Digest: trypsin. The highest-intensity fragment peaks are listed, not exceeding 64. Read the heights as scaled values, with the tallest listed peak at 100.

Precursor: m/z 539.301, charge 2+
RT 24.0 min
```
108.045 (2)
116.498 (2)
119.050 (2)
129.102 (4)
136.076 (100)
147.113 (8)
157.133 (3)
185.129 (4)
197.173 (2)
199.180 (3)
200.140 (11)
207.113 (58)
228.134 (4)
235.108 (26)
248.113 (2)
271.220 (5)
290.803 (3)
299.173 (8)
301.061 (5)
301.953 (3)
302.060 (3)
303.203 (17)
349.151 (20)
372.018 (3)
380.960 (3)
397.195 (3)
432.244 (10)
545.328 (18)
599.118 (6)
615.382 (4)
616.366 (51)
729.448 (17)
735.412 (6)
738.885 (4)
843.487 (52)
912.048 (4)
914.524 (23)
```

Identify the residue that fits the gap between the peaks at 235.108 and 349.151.
The residue mass of asparagine (N) is 114.043, which matches the gap of 114.043.

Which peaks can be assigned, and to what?
- 147.113: y(1) +K
- 303.203: y(3) +GV
- 432.244: y(4) +Q(deam)
- 545.328: y(5) +L
- 616.366: y(6) +A
- 729.448: y(7) +I
- 843.487: y(8) +N
- 914.524: y(9) +A
- 235.108: b(2) +YA
- 349.151: b(3) +N
- 129.102: y(1)-H2O
- 207.113: a(2)
- 157.133: internal IA-CO
- 185.129: internal IA
- 200.140: internal NI-CO
- 228.134: internal NI
- 299.173: internal ANI
- 136.076: immonium Y

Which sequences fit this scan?
* YANIALQ(deam)GVK (confidence 0.99)

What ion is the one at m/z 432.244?
The ion y(4) gives the peak at m/z 432.244; it corresponds to the last 4 residues (QGVK), charge 1+.

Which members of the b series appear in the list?
b2 and b3.

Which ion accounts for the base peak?
m/z 136.076 corresponds to immonium Y, i.e. the immonium ion of tyrosine.

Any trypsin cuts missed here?
No site was missed.